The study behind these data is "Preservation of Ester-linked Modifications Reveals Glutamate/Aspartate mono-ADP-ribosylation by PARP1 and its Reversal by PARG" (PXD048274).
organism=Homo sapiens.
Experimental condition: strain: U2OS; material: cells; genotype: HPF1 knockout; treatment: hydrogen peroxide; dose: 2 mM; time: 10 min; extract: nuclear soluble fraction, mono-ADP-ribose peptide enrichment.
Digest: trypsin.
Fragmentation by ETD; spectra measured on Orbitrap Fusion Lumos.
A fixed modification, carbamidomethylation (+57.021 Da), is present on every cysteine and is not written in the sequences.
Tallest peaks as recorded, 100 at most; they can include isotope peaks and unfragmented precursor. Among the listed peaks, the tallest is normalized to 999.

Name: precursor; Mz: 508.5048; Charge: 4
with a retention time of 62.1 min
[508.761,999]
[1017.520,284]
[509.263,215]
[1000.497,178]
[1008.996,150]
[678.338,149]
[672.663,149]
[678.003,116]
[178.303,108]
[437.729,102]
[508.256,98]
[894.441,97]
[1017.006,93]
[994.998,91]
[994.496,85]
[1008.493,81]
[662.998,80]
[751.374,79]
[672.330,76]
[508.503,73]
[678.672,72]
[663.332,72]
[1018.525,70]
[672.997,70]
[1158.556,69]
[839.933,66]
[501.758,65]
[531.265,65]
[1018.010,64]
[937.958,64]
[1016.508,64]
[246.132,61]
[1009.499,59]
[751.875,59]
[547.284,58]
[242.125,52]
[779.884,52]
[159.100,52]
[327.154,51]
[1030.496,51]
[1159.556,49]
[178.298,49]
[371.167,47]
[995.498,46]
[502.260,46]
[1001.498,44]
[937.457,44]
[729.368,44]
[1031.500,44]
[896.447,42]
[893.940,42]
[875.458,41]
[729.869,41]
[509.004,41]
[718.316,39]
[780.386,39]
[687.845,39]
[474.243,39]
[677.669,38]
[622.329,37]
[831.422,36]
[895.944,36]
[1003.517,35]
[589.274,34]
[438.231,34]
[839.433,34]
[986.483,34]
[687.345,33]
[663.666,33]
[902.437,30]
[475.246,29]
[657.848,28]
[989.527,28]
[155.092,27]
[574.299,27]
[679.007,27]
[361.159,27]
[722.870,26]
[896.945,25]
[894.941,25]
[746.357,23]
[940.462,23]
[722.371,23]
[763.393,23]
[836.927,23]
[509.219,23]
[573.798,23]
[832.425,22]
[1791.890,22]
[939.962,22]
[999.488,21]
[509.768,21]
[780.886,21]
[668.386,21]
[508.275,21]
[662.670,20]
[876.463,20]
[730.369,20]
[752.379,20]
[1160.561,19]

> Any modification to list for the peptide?
Nope.

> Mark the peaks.
y(5) at 547.28; y(9) at 1018.53; z(1) +R at 159.10; z(2) +S at 246.13; z(3) +D at 361.16; z(4) +L at 474.24; z(5) +G at 531.27; z(7) +SQ at 746.36; z(8)²⁺ +K at 437.73; z(9)²⁺ +Q at 501.76; z(11)²⁺ +LQ at 622.33; z(12)²⁺ +A at 657.85; z(13)²⁺ +E at 722.37; z(15)²⁺ +AF at 831.42; z(16)²⁺ +E at 895.94; c(1) +H at 155.09; c(2) +S at 242.13; c(3) +E at 371.17; c(5) +AF at 589.27; c(6) +E at 718.32; c(8) +AL at 902.44; c(9) +Q at 1030.50; c(10) +Q at 1158.56; c(12)²⁺ +KS at 687.35; c(13)²⁺ +Q at 751.37; c(14)²⁺ +G at 779.88; c(16)²⁺ +LD at 893.94; c(17)²⁺ +S at 937.46; z(8)+H at 875.46; z(9)+H at 1003.52; z(16)+H at 1791.89; prec⁴⁺ at 508.50; prec³⁺ at 677.67; z(8)²⁺ M+1 at 438.23; z(9)²⁺ M+1 at 502.26; c(12)²⁺ M+1 at 687.85; z(13)²⁺ M+1 at 722.87; c(13)²⁺ M+1 at 751.88; c(13)²⁺ M+2 at 752.38; c(14)²⁺ M+1 at 780.39; c(14)²⁺ M+2 at 780.89; z(8)+H M+1 at 876.46; z(16)²⁺ M+1 at 896.45; z(16)²⁺ M+2 at 896.95; c(17)²⁺ M+1 at 937.96; c(9) M+1 at 1031.50; c(10) M+1 at 1159.56; c(10) M+2 at 1160.56

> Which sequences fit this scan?
HSEAFEALQQKSQGLDSR (fairly high)

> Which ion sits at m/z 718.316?
The peak at m/z 718.316 is c(6): the first 6 residues (HSEAFE), charge 1+.